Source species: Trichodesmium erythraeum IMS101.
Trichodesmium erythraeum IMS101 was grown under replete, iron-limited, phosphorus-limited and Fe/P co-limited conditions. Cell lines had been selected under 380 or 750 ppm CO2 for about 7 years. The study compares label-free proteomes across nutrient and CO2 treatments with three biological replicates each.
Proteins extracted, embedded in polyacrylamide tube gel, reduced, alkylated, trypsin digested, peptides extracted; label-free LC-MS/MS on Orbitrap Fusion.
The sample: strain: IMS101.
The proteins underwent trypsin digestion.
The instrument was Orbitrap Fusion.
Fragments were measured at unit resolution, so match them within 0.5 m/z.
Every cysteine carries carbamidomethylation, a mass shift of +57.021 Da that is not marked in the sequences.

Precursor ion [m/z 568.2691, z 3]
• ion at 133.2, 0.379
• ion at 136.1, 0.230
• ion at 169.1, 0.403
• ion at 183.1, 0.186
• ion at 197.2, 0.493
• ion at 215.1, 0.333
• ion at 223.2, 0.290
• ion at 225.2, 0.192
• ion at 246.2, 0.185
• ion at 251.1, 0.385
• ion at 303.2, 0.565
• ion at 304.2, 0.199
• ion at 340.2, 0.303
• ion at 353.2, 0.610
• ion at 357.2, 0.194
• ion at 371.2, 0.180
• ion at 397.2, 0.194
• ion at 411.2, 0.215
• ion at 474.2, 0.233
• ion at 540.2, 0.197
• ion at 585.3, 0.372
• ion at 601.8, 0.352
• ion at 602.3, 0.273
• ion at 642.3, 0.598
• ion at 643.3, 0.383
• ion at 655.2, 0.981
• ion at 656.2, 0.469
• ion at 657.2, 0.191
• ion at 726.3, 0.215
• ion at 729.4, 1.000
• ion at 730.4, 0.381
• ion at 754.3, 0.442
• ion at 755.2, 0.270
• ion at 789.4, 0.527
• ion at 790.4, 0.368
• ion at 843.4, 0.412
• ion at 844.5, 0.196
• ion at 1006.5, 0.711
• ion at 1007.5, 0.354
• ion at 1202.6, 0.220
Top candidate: HICEDVCFGPLEVK
Probability: 0.99
Other candidates: n/a
PTMs: only the fixed ones | Monoisotopic mass: 1701.7855 Da | Mass error: +0.0 ppm | Explained intensity: 43% | Backbone bonds with an ion: 9 of 13 | From protein: Threonine synthase (Tery_4348, Q10WN4) | Protein's organism: Trichodesmium erythraeum | Order not shown by the fragments: H1-I2, P10-E12, V13-K14
Labelled peaks: 246.2 y2 | 585.3 y5 | 642.3 y6 | 789.4 y7 | 251.1 b2 | 411.2 b3 | 540.2 b4 | 655.2 b5 | 754.3 b6 | 729.4 b12++ | 357.2 y3-H2O | 223.2 a2 | 726.3 a6 | 656.2 b5 isotope | 755.2 b6 isotope